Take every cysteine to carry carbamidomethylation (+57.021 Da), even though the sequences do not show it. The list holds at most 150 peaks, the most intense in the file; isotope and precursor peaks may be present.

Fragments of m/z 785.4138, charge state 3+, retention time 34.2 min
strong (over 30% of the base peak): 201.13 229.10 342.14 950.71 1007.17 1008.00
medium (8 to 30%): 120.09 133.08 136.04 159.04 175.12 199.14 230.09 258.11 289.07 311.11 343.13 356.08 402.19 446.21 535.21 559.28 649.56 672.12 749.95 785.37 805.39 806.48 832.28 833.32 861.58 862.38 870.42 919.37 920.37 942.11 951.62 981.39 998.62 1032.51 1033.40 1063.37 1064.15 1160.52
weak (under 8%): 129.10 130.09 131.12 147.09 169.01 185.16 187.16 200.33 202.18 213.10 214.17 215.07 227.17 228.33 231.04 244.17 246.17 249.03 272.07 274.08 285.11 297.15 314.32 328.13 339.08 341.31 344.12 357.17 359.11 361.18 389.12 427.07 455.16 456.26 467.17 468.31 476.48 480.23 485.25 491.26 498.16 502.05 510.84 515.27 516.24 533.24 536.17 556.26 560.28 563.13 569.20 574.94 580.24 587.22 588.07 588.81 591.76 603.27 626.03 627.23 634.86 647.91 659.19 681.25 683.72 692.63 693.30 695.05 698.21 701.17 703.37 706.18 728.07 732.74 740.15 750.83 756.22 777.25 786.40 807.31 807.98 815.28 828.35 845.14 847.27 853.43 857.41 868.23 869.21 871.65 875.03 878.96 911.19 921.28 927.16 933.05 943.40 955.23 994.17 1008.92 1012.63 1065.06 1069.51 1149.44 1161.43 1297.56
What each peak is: y16^2 at 950.71; y17^2 at 1007.17; b2 at 229.10; a2 at 201.13; b3 at 342.14; y8 at 919.37; y14^2 at 806.48; y15^2 at 870.42; b17^2 at 998.62; y13^2 at 749.95; y4 at 446.21; y15-H2O^2 at 861.58; y9 at 1032.51; y5 at 559.28; y8 iso1 at 920.37; y10 at 1160.52; y1 at 175.12; y9 iso1 at 1033.40; y11^2 at 649.56; b14-NH3^2 or b14-H2O^2 at 833.32; y7 at 832.28; y18^2 at 1063.37; y10 iso1 at 1161.43; b4 at 455.16; y3 at 359.11; y2 at 246.17; y5 iso1 at 560.28; y11 at 1297.56
Likeliest peptide: DLILCQINSHQISCLISLAR
ID confidence: near certain
Formula: C100H172N30O31S2
Monoisotopic mass: 2353.2246 Da
Mass error: -2.1 ppm
Explained intensity: 46%
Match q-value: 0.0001
Source protein: Mediator of RNA polymerase II transcription subunit 17 (MED17, Q9VEC1)
Residues: 514-533
Taxon: Drosophila melanogaster

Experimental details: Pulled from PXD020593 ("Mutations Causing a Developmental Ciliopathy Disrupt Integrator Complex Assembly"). Organisms in this study: Drosophila melanogaster and Homo sapiens. Experimental condition: strain: S2. Proteins were subjected to digestion with trypsin. The instrument was Orbitrap Fusion. Fragments were measured at unit resolution, so match them within 0.5 m/z.